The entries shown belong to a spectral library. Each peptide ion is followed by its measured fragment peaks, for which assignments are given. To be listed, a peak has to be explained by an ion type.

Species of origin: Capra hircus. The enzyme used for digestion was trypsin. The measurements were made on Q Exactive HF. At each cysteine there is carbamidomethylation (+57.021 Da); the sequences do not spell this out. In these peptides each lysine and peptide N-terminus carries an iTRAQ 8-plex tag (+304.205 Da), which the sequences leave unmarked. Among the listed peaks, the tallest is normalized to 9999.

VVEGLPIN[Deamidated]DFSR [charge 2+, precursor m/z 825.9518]
112.087 <480> "R-17 immonium"
158.092 <609> "y1-17"
175.119 <2632> "y1"
183.149 <945> "int LP-28"
211.144 <442> "int LP"
231.062 <212> "int N[Deamidated]D"
235.108 <550> "int FS"
245.125 <1368> "y2-17"
262.151 <662> "y2"
263.103 <259> "int DF"
286.140 <430> "int VEG"
326.170 <392> "int PIN[Deamidated]"
376.282 <1605> "a1"
378.130 <180> "int N[Deamidated]DF"
391.210 <354> "y3-18"
392.192 <573> "y3-17"
404.277 <7480> "b1"
409.219 <7040> "y3"
441.198 <1012> "int PIN[Deamidated]D"
465.161 <209> "int N[Deamidated]DFS"
475.351 <416> "a2"
503.345 <1950> "b2"
506.237 <384> "y4-18"
507.221 <679> "y4-17"
524.246 <9999> "y4"
604.394 <242> "a3"
621.263 <567> "y5-18"
622.247 <1042> "y5-17"
632.388 <1133> "b3"
639.273 <4658> "y5"
689.408 <2463> "b4"
774.499 <1045> "a5"
802.492 <1557> "b5"
831.406 <179> "y7-18"
832.381 <1255> "y7-17"
849.410 <2439> "y7"
962.488 <372> "y8"
1001.507 <199> "y9-18"
1019.515 <2235> "y9"
1130.545 <341> "y10-18"
1148.559 <1329> "y10"
1247.625 <2839> "y11"
Estimated confidence: 0.99

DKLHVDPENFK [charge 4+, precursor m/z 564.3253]
102.055 <380> "E immonium"
110.071 <9999> "H immonium"
185.092 <345> "int DP-28"
199.108 <931> "int PE-28"
209.140 <278> "int HV-28"
213.087 <427> "int DP"
227.103 <1011> "int PE"
237.135 <263> "int HV"
251.150 <270> "int LH"
305.209 <1887> "cleaved tag"
341.146 <771> "int PEN"
352.161 <720> "int HVD"
368.231 <1429> "b4(3+)"
420.236 <2422> "b1"
426.770 <5145> "b2(2+)"
439.596 <3524> "b6(3+)"
451.314 <5230> "y1"
483.312 <7404> "b3(2+)"
546.389 <454> "int KL"
551.841 <1995> "b4(2+)"
598.386 <1059> "y2"
601.381 <295> "b5(2+)"
658.888 <1767> "b6(2+)"
695.401 <252> "y3-17"
712.428 <856> "y3"
841.478 <288> "y4"
852.530 <358> "b2"
921.505 <237> "y5-17"
938.526 <443> "y5"
965.614 <223> "b3"
Estimated confidence: 0.99

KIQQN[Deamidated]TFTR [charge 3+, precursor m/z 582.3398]
101.071 <561> "Q immonium"
112.087 <484> "R-17 immonium"
158.092 <673> "y1-17"
175.119 <3088> "y1"
221.129 <666> "int TF-28"
242.150 <257> "int IQ"
249.124 <495> "int TF"
257.126 <215> "int QQ"
259.140 <1523> "y2-17"
276.167 <506> "y2"
369.256 <5600> "b1(2+)"
406.210 <378> "y3-17"
423.236 <607> "y3"
425.798 <1100> "b2(2+)"
439.216 <285> "y7-18(2+)"
489.828 <893> "b3(2+)"
506.275 <428> "y4-18"
507.261 <433> "y4-17"
524.283 <9999> "y4"
553.856 <469> "b4(2+)"
611.365 <693> "b5(2+)"
621.301 <381> "y5-18"
622.287 <602> "y5-17"
639.309 <2484> "y5"
737.508 <432> "b1"
749.361 <217> "y6-18"
750.348 <475> "y6-17"
767.368 <809> "y6"
877.408 <204> "y7-18"
878.403 <719> "y7-17"
895.428 <918> "y7"
1008.510 <1402> "y8"
Estimated confidence: 0.99

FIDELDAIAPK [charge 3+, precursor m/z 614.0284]
102.055 <2672> "E immonium"
245.077 <1718> "int DE"
274.688 <5702> "y2(2+)"
305.212 <2916> "cleaved tag"
424.282 <974> "a1"
451.318 <8125> "y1"
452.276 <6976> "b1"
548.369 <9999> "y2"
565.363 <5299> "b2"
619.408 <2258> "y3"
680.392 <5838> "b3"
809.434 <6083> "b4"
1037.551 <5466> "b6"
1108.581 <2319> "b7"
Estimated confidence: 0.99